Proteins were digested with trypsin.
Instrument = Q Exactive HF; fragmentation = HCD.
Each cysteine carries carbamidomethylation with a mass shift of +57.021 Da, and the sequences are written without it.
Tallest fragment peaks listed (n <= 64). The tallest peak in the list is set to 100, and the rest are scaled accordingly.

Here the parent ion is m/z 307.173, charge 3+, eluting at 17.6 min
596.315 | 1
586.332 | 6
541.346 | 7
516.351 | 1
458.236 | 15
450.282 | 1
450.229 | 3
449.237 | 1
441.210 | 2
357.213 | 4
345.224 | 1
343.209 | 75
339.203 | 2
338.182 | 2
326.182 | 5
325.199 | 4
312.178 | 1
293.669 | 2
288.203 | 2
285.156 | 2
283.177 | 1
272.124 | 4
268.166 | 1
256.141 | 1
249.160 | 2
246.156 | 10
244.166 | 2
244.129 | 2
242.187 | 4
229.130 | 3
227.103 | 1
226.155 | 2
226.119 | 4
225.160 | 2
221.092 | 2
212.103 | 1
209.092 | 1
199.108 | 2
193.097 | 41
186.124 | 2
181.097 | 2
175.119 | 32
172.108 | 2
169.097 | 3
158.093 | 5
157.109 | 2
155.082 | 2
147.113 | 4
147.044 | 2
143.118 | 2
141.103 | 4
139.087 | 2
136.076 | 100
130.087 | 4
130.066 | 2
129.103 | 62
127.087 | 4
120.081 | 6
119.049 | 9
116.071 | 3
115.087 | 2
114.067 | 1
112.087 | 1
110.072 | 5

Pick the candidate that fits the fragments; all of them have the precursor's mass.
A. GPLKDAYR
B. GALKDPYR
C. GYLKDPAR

(C)
Matching the b and y ions to the spectrum gives 4 for A, 2 for B and 8 for C.

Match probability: 99%
Ions assigned: [(112.087, "Imm-R-NH3"), (136.076, "Imm-Y"), (141.103, "int. PA-CO"), (157.109, "y1-H2O"), (158.093, "y1-NH3"), (169.097, "int. PA"), (172.108, "y3²⁺"), (175.119, "y1"), (193.097, "a2"), (221.092, "b2"), (229.130, "y2-NH3"), (242.187, "int. LK"), (244.129, "int. KD"), (246.156, "y2"), (285.156, "y5-NH3²⁺"), (293.669, "y5²⁺"), (325.199, "y3-H2O"), (326.182, "y3-NH3"), (343.209, "y3"), (357.213, "int. LKD"), (441.210, "y4-NH3"), (458.236, "y4"), (586.332, "y5")]